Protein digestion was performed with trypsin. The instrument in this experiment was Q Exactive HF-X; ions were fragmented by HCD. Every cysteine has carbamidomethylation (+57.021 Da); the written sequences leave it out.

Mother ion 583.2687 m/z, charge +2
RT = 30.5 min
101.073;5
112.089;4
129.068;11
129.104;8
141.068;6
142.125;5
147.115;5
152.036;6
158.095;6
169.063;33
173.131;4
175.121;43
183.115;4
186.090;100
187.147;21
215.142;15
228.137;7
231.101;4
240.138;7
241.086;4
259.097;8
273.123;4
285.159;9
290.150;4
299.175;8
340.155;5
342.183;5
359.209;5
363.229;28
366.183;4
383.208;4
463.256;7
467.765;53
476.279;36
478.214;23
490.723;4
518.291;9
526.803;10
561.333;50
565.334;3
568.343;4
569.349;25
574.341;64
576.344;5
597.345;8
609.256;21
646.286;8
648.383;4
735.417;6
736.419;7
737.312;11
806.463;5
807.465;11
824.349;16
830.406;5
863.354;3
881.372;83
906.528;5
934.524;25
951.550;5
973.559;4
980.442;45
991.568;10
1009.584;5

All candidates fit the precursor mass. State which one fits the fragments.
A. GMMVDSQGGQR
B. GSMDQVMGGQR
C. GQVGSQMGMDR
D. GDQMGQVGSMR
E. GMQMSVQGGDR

C. b and y ions that find a matching peak: 2 for A, 2 for B, 12 for C, 1 for D and 2 for E.

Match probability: 0.99
Labelled peaks: {"175.121": "y1", "290.150": "y2", "478.214": "y4", "609.256": "y5", "737.312": "y6", "824.349": "y7", "881.372": "y8", "980.442": "y9", "490.723": "y9++", "186.090": "b2", "285.159": "b3", "342.183": "b4", "273.123": "y2-NH3", "863.354": "y8-H2O", "169.063": "b2-NH3", "158.095": "a2", "228.137": "int(QV)", "101.073": "Q immonium", "112.089": "R-NH3 immonium"}